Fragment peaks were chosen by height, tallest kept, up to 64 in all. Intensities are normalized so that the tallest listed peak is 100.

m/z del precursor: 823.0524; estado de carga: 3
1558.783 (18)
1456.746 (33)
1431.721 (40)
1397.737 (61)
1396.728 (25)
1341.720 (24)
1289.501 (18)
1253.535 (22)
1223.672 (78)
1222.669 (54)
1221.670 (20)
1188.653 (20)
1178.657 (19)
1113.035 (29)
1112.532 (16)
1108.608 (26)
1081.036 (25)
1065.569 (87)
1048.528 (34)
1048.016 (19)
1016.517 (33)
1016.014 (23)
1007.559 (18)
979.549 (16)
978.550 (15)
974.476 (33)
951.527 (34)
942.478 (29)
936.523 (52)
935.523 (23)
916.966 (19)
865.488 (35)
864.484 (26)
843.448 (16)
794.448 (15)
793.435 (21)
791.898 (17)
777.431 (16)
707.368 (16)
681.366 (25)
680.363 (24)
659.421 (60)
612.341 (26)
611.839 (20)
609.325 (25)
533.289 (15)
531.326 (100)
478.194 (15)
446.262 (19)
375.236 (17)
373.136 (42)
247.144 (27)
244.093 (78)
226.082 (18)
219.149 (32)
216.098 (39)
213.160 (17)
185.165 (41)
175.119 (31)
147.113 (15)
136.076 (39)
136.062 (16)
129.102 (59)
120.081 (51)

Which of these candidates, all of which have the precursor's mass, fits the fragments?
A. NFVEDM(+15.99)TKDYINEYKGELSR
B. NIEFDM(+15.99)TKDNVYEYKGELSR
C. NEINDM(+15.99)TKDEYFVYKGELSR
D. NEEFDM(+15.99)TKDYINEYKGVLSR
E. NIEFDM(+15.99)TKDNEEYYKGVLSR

D, NEEFDM(+15.99)TKDYINEYKGVLSR.

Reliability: 0.99
Ion assignments: y1 +R 175.119 | y3 +LS 375.236 | y5 +GV 531.326 | y6 +K 659.421 | y8 +EY 951.527 | y9 +N 1065.569 | y9(2+) 533.289 | y10 +I 1178.657 | y11 +Y 1341.720 | y12 +D 1456.746 | y14(2+) +TK 843.448 | y15(2+) +M(+15.99) 916.966 | y16(2+) +D 974.476 | y17(2+) +F 1048.016 | y18(2+) +E 1112.532 | b2 +NE 244.093 | b3 +E 373.136 | b10 1289.501 | y16-CH4SO(2+) 942.478 | y17-CH4SO(2+) 1016.014 | b2-H2O 226.082 | a2 216.098 | internal VL-CO 185.165 | internal VL 213.160 | immonium F 120.081 | immonium Y 136.076 | y17-CH4SO(2+) iso1 1016.517 | y17(2+) iso1 1048.528 | y18(2+) iso1 1113.035